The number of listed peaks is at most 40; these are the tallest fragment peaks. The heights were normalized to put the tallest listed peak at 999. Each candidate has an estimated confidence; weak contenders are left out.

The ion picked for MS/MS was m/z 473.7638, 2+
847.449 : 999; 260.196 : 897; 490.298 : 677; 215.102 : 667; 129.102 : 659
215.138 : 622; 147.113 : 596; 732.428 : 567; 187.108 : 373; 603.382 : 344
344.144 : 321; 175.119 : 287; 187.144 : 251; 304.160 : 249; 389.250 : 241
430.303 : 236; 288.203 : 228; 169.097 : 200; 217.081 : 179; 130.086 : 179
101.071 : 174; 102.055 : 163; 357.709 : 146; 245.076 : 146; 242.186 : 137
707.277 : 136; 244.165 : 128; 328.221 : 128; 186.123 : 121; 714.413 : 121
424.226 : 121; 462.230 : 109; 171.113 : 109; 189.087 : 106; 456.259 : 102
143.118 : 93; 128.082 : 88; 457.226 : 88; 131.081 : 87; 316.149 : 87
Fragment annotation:
mz,ion
847.449,y8
490.298,y5
215.102,b2
129.102,y1-H2O
215.138,int IT
147.113,y1
732.428,y7
187.108,a2
603.382,y6
344.144,b3
187.144,int IT-CO
389.250,y4
217.081,int DE-CO
130.086,y1-NH3
102.055,imm. E
357.709,y7-H2O++
245.076,int DE
186.123,int GK
714.413,y7-H2O
424.226,y8++
457.226,b4
316.149,a3
Proposed sequence: VDEITGGKK
Posterior probability: 0.99
Modifications: none
Calculated mass: 945.5131 Da
Precursor error: -0.1 ppm
Backbone bonds with an ion: 6 of 8
Measured neutral mass: 945.513 Da
Order taken from the database: G6-K8

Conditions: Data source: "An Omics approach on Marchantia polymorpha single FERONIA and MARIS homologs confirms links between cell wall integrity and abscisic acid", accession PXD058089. Sampled organism(s): Marchantia polymorpha. Conditions of this sample: run type: fraction series; material: thallus with rhizoids; pooled conditions: Tak-1, Tak-2, Mpfer-1, Mpmri-1; extract: strong cation exchange fractionation; fraction: SCX fraction 5. Protein digestion was performed with trypsin. The instrument in this experiment was Q Exactive Plus; ions were fragmented by HCD.